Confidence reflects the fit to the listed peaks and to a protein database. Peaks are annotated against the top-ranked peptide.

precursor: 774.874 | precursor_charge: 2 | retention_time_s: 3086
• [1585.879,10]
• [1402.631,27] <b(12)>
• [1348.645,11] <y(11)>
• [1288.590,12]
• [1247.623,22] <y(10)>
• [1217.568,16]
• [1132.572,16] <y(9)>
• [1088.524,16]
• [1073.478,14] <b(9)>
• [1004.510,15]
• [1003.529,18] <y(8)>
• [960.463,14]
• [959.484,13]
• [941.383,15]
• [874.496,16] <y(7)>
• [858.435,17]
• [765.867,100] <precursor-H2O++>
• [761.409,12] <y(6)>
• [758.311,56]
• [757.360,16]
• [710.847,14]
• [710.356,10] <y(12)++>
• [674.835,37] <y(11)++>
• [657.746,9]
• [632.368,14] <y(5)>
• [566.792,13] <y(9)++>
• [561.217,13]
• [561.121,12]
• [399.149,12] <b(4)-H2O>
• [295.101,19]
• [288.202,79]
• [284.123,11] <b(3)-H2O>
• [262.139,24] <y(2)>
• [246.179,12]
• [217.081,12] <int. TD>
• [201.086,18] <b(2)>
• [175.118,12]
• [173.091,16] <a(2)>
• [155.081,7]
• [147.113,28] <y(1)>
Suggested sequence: EATDEELERTLDK, 0.99
PTMs: none | Elemental formula: C63H105N17O28 | Calculated monoisotopic mass: 1547.7315 Da | Backbone bonds with an ion: 11 of 12 | Source protein: Cullin-4A (CUL4A, Q13619) | Position in protein: 423-435 | Protein's organism: Homo sapiens | Measured neutral mass: 1547.733 Da

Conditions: Sample organism: Homo sapiens. Sample conditions: strain: NB4; material: cells; medium: RPMI-1640; method: label-free nanoLC-MS/MS, Q Exactive, Top10 HCD. Protease for the digest: trypsin. Spectra were acquired by HCD fragmentation.